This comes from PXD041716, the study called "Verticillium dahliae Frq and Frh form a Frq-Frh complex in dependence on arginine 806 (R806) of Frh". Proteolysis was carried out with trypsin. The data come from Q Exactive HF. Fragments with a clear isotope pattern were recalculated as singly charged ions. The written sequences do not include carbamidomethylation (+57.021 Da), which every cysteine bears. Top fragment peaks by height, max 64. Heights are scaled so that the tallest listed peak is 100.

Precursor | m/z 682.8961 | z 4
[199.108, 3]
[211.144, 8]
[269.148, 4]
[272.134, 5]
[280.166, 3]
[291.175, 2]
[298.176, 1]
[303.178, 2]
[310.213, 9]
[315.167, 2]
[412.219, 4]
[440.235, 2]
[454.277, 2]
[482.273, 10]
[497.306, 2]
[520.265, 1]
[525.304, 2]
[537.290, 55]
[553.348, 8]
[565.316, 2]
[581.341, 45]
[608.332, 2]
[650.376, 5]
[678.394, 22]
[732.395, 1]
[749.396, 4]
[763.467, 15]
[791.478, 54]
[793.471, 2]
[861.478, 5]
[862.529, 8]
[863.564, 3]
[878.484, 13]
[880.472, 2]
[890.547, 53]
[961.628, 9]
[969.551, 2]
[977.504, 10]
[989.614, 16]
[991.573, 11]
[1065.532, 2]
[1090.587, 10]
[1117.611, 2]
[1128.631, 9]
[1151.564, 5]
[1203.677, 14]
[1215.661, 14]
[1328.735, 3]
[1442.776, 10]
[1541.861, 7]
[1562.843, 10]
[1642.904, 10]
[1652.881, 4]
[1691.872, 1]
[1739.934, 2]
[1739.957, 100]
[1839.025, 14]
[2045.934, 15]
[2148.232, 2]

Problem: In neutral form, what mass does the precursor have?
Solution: A neutral mass of 2727.555 Da follows from (m/z − 1.00728) × 4.

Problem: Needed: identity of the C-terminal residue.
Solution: R = arginine.

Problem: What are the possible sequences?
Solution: RDPIVPLVVPTVNLSHLDLIPHQR 99%

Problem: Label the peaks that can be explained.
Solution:
199.11	int PT
211.14	int PI
269.15	y4²⁺
272.13	b2
280.17	int VPT-H2O
291.18	b5²⁺
298.18	int VPT
303.18	y2
310.21	int PIV
315.17	int TVN
412.22	int PTVN
440.24	y3
454.28	a4
482.27	b4
520.27	y4-NH3
525.30	int PTVNL
537.29	y4
553.35	a5
581.34	b5
608.33	y10²⁺
650.38	y5
678.39	b6
791.48	b7
861.48	y15-H2O²⁺
878.48	y7
890.55	b8
969.55	y17²⁺
989.61	b9
991.57	y8
1128.63	y9
1215.66	y10
1328.74	y11
1442.78	y12
1541.86	y13
1642.90	y14
1739.96	y15
1839.03	y16
2148.23	y19